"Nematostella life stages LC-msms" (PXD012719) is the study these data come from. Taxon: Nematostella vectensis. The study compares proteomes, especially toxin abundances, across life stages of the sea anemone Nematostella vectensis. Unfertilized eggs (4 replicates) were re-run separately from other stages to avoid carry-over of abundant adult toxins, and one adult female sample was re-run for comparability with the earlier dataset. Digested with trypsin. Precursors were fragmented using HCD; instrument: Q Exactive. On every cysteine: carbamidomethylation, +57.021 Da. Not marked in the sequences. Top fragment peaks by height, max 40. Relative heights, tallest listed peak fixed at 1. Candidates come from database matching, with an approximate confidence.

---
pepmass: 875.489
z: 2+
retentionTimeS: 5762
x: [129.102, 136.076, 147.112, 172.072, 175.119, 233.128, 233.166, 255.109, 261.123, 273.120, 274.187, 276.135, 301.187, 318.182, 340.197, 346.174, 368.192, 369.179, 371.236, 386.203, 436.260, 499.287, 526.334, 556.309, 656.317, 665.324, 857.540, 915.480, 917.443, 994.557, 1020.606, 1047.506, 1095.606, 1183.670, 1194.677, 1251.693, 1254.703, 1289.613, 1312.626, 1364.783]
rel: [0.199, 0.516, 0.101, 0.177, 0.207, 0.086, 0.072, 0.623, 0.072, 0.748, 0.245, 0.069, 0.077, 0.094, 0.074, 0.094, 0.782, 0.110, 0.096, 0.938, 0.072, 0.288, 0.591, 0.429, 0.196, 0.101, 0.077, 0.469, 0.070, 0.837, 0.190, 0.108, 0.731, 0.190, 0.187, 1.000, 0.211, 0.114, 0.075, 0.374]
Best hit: (carb)-QTLLGVTPEELPKGPK
Probability correct: 90%
Formula: C78H132N20O25; Intensity explained: 70%; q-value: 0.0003; Protein: Rho GDP-dissociation inhibitor 3 (NEMVEDRAFT_v1g170702, A7SHH6); Species: Nematostella vectensis
Peak annotations: 1251.693 (y(12)), 386.203 (b(3)), 994.557 (y(9)), 368.192 (b(3)-H2O), 273.120 (b(2)), 1095.606 (y(10)), 255.109 (b(2)-H2O), 526.334 (y(5)), 556.309 (b(5)), 1364.783 (y(13)), 499.287 (b(4)), 129.102 (y(1)-H2O), 1194.677 (y(11)), 172.072 (b(1)), 369.179 (b(3)-NH3), 147.112 (y(1)), 301.187 (y(3))